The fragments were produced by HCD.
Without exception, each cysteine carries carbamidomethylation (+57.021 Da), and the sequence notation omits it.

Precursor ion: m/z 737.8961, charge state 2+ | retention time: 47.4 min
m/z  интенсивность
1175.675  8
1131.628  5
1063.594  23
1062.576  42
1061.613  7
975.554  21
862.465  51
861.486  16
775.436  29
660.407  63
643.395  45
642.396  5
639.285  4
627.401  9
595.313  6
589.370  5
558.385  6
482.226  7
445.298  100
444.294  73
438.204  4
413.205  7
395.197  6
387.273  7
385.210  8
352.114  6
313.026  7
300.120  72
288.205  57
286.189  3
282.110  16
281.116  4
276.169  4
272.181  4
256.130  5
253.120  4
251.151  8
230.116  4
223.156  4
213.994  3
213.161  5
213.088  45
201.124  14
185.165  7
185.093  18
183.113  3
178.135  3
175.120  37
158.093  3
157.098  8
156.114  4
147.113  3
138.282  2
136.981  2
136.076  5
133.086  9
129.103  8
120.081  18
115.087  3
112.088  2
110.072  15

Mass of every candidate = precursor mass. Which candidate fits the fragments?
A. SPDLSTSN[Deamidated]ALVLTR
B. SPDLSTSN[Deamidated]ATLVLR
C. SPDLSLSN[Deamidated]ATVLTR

C, which is SPDLSLSN[Deamidated]ATVLTR.

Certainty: confident
Fragment ions:
ion	m/z
b3	300.120
y6	660.407
y8	862.465
internal-PD	213.088
y10	1062.576
y1	175.120
y7	775.436
y9	975.554
b2	185.093
b3-H2O	282.110
internal-LS	201.124
a2	157.098
y11	1175.675
a4	385.210
b4	413.205
b5-H2O	482.226
internal-VL-CO	185.165
b4-H2O	395.197
b6-H2O	595.313
internal-VL	213.161
y6-H2O	642.396
y5	589.370
y2	276.169
internal-LS-H2O	183.113
y1-NH3	158.093
immonium R-NH3	112.088